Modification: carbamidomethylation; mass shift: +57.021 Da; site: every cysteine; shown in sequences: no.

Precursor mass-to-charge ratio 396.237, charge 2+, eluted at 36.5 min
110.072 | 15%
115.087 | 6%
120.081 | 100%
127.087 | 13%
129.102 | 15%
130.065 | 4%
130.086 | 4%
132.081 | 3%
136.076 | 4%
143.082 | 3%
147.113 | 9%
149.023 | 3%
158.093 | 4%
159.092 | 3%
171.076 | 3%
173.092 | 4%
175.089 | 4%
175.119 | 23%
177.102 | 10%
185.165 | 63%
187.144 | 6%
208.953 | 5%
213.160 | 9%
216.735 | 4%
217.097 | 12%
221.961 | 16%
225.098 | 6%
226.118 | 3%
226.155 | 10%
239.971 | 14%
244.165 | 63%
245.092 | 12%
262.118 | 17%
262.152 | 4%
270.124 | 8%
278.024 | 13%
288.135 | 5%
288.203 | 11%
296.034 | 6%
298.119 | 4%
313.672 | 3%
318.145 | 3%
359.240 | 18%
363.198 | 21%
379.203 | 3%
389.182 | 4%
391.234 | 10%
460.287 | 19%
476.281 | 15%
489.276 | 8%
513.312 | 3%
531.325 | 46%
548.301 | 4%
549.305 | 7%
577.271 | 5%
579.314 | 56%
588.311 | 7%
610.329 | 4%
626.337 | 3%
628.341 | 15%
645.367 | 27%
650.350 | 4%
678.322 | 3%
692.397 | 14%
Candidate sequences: {"VISTFPK": "secure, 99%"}
Formula: C38H62N8O10
Calculated monoisotopic mass: 790.4589 Da
Explained intensity: 43%
Cleavages seen: 5 of 6
Protein: 2-oxoglutarate dehydrogenase, mitochondrial (A0A0F7SJU1)
Species: Phaffia rhodozyma
Precursor neutral mass: 790.459 Da
Order not shown by the fragments: S3-T4
Fragment annotation: 147.113 = y1; 244.165 = y2; 391.234 = y3; 579.314 = y5; 692.397 = y6; 213.160 = b2; 129.102 = y1-H2O; 130.086 = y1-NH3; 226.155 = y2-H2O; 185.165 = a2; 120.081 = imm F

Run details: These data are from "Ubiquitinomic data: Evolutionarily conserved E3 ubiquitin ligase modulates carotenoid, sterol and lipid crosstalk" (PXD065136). The biological source of the sample is Phaffia rhodozyma. Protease: trypsin. Instrument used: Q Exactive HF-X. Fragmentation used: HCD.